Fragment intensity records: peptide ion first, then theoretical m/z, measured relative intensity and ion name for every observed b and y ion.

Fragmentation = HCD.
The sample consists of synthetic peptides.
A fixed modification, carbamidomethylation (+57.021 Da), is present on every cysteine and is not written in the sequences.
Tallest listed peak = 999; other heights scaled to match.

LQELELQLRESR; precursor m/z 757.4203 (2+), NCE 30
175.119 669 y1
242.150 649 b2
262.151 999 y2
371.193 250 b3
391.194 110 y3
451.264 290 y7 2+
484.277 40 b4
515.786 30 y8 2+
547.295 30 y4
572.328 490 y9 2+
613.319 100 b5
700.878 140 y11 2+
788.437 40 y6
901.521 80 y7
1123.647 90 b9
1252.690 559 b10
1339.722 140 b11

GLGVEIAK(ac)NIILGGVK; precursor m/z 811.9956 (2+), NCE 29
147.113 90 y1
171.113 80 b2
228.134 340 b3
327.203 90 b4
360.224 290 y4
456.245 180 b5
473.308 360 y5
586.392 250 y6
648.898 60 y12 2+
699.476 90 y7
813.519 380 y8
983.625 529 y9
1054.662 999 y10
1167.746 749 y11
1296.789 719 y12

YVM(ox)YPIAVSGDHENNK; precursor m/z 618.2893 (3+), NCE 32
147.113 59 y1
261.156 47 y2
263.139 423 b2
321.154 59 y5 2+
375.199 106 y3
407.178 35 y7 2+
410.174 588 b3
450.694 129 y8 2+
500.228 71 y9 2+
504.241 94 y4
535.747 223 y10 2+
573.238 71 b4
592.289 176 y11 2+
640.815 999 y12 2+
641.300 752 y5
670.291 47 b5
722.347 306 y13 2+
756.327 47 y6
783.375 35 b6
795.865 94 y14 2+
796.856 24 b14 2+
813.349 188 y7
854.412 47 b7
900.381 576 y8
999.449 282 y9
1070.486 458 y10
1183.570 106 y11
1280.623 282 y12
1443.686 12 y13

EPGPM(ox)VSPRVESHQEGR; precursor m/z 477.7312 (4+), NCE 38
175.119 455 y1
181.095 923 y3 2+
227.103 38 b2
232.140 506 y2
313.654 139 y5 2+
357.170 202 y6 2+
361.183 392 y3
398.871 63 y10 3+
427.881 114 y11 3+
460.904 152 y12 3+
471.225 139 y8 2+
484.237 63 b9 2+
489.242 670 y4
542.267 126 y14 3+
597.802 683 y10 2+
598.292 379 b11 2+
626.300 177 y5
641.318 999 y11 2+
641.808 632 b12 2+
690.853 923 y12 2+
713.333 190 y6
764.370 177 y13 2+
841.407 89 y15 2+
941.444 101 y8

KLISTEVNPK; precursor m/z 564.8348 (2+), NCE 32
242.186 178 b2
244.166 333 y2
355.270 131 b3
358.208 167 y3
457.277 107 y4
500.787 71 y9 2+
672.393 36 b6
687.367 167 y6
771.461 48 b7
774.399 654 y7
885.504 143 b8
887.483 999 y8
1000.567 393 y9

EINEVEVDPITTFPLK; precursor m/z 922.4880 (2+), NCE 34
147.113 120 y1
243.134 210 b2
260.197 70 y2
357.177 400 b3
357.250 999 y3
458.779 20 y8 2+
486.219 480 b4
504.318 390 y4
516.292 10 y9 2+
585.288 110 b5
605.366 200 y5
706.413 250 y6
714.330 60 b6
813.399 10 b7
819.497 20 y7
916.550 829 y8
1031.577 380 y9
1130.646 280 y10
1259.688 539 y11
1358.757 210 y12
1487.799 50 y13
1601.842 30 y14

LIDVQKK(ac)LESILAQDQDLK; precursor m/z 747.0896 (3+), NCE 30
147.113 80 y1
227.175 270 b2
260.197 120 y2
342.202 210 b3
373.688 30 y6 2+
375.224 70 y3
409.206 10 y7 2+
434.269 80 b7 2+
441.271 70 b4
465.748 80 y8 2+
490.811 70 b8 2+
503.282 120 y4
555.332 110 b9 2+
569.329 80 b5
598.848 240 b10 2+
618.309 210 y5
655.390 40 b11 2+
697.424 10 b6
711.932 20 b12 2+
746.368 350 y6
817.405 999 y7
835.970 50 y14 2+
867.530 140 b7
899.999 20 y15 2+
930.489 819 y8
949.533 30 y16 2+
980.614 90 b8
1007.047 260 y17 2+
1043.573 90 y9
1063.589 10 y18 2+
1109.656 80 b9
1130.605 200 y10
1196.688 130 b10
1259.648 90 y11
1309.773 60 b11
1372.732 40 y12
1542.837 10 y13

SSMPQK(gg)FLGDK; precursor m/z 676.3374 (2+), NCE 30
147.113 40 y1
175.071 60 b2
262.140 20 y2
319.161 90 y3
432.245 40 y4
475.259 10 y7 2+
523.785 999 y8 2+
579.314 80 y5
589.305 210 y9 2+
821.452 90 y6
949.510 50 y7
1046.563 529 y8
1177.603 30 y9